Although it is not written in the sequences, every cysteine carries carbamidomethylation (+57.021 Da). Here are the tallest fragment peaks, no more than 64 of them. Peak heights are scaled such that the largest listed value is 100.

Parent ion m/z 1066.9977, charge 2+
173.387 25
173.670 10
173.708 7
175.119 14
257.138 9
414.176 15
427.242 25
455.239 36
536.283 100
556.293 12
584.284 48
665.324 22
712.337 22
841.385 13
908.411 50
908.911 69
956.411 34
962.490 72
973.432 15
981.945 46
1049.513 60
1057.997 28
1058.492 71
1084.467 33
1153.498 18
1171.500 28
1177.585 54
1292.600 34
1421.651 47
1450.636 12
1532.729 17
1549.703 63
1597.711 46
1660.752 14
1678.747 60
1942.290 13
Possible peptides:
* AVFHEQEDQSPSLEPTYR | almost certain
Formula: C93H137N25O33; Precursor mass error: -0.1 ppm; Matched intensity: 92%; Backbone bonds with an ion: 12 of 17; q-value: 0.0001; Protein: Uncharacterized protein (FEAC_14840, A0A0D8FWP8); Protein positions: 222-239; Organism: Ferrimicrobium acidiphilum; Neutral mass: 2131.981 Da; Order taken from the database: A1-V2, P11-L13, P15-Y17
Matched peaks: y(1) (175.119), int FHE (414.176), a(4) (427.242), b(4) (455.239), y(4) (536.283), b(5) (584.284), y(5) (665.324), b(6) (712.337), b(7) (841.385), y(15) 2+ (908.411), y(15) 2+ 13C (908.911), b(8) (956.411), y(8) (962.490), y(16)-NH3 2+ (973.432), y(16) 2+ (981.945), y(9) (1049.513), prec-H2O 2+ (1057.997), prec-NH3 2+ (1058.492), b(9) (1084.467), b(10)-H2O (1153.498), b(10) (1171.500), y(10) (1177.585), y(11) (1292.600), y(12) (1421.651), y(13) (1549.703), b(14) (1597.711), y(14)-H2O (1660.752), y(14) (1678.747)

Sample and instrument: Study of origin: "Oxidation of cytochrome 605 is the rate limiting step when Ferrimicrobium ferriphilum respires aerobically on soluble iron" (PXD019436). The sample derives from Ferrimicrobium acidiphilum DSM 19497. Enzyme used for proteolysis: trypsin. Acquisition: HCD on Orbitrap Fusion.